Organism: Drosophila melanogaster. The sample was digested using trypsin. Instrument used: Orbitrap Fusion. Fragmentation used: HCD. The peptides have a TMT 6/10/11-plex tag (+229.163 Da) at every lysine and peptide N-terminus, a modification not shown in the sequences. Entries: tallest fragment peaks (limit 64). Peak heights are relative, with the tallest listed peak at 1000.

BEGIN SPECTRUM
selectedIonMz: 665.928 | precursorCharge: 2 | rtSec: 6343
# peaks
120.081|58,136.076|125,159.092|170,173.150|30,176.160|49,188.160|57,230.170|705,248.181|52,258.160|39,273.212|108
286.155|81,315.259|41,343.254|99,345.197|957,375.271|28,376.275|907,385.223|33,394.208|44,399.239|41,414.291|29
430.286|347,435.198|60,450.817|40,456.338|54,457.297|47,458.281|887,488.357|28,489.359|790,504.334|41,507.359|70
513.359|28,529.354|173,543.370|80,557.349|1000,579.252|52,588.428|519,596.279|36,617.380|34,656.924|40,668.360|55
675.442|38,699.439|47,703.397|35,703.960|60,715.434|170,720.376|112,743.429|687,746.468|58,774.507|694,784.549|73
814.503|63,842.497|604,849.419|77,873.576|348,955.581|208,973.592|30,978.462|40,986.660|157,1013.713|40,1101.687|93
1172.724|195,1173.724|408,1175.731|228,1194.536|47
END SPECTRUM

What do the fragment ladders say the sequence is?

At charge 2+, a precursor m/z of 665.928 gives a neutral mass of 1329.841 Da.

The y-ion series, read from the C-terminus, with a start of 19.018 (water plus a proton):
y1 376.275: +357.257 = K(+229.16)
y2 489.359: +113.084 = L/I
y3 588.428: +99.069 = V
y4 774.507: +186.079 = W
y5 873.576: +99.069 = V
y6 986.660: +113.084 = L/I
The last y ion falls 344.19 short of MH+, which corresponds to D with the terminal +229.16

We read the b series from the N-terminus, starting from a proton (1.007):
b1 345.197: +344.190 = D with the terminal +229.16
b2 458.281: +113.084 = L/I
b3 557.349: +99.068 = V
b4 743.429: +186.080 = W
b5 842.497: +99.068 = V
b6 955.581: +113.084 = L/I
Difference between MH+ less water and the last b ion: 357.26 = K(+229.16)

Match = DIVWVIK, mass (calc.) = 1329.843 Da. The ladders do not distinguish L from I.

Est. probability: 99%
Labelled peaks:
  159.092 imm. W
  230.170 tag ion
  258.160 internal VW-CO
  286.155 internal VW
  345.197 b1
  376.275 y1
  385.223 internal VWV
  399.239 internal IVW
  430.286 a2
  458.281 b2
  489.359 y2
  529.354 a3
  557.349 b3
  588.428 y3
  656.924 prec-H2O 2+
  715.434 a4
  743.429 b4
  774.507 y4
  814.503 a5
  842.497 b5
  873.576 y5
  955.581 b6
  986.660 y6
Probably co-isolated: LDFDEETDEWLK (3+), giving y3 675.442, b4 720.376, b5 849.419, b6 978.462, b8 1194.536